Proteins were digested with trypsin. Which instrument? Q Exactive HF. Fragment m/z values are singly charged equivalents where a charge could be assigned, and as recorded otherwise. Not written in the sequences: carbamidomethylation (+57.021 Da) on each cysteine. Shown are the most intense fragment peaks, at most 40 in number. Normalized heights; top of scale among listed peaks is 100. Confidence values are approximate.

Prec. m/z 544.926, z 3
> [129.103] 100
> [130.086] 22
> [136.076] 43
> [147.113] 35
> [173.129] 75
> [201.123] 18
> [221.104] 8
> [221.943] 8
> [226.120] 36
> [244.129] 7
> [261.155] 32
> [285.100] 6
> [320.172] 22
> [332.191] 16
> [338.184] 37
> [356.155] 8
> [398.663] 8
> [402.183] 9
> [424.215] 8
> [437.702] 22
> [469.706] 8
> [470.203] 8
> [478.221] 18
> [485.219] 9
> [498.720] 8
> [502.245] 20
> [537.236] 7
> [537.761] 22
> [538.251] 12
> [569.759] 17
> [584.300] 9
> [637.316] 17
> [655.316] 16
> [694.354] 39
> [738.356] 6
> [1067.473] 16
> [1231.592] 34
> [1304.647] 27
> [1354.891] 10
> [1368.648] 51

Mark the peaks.
147.113: y1 +K; 261.155: y2 +N; 332.191: y3 +A; 694.354: y7; 201.123: b2 +SL; 338.184: b3 +H; 485.219: b4 +M(ox); 655.316: b6 +LG; 498.720: b9 2+ +M(ox)HG; 1067.473: b10 +A; 569.759: b11 2+ +A; 129.103: y1-H2O; 130.086: y1-NH3; 244.129: y2-NH3; 478.221: y4-NH3; 1231.592: y12-CH4SO; 1368.648: y13-CH4SO; 320.172: b3-H2O; 637.316: b6-H2O; 738.356: b7-CH4SO; 173.129: a2; 285.100: internal HM(ox); 136.076: imm(Y)

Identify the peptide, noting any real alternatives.
SLHM(ox)LGM(ox)HGAAYANK, probability 0.99

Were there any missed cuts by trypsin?
No missed cleavages.

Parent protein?
Acetolactate synthase (SMACR_01814, A0A8S9A3I5), residues 346 to 360.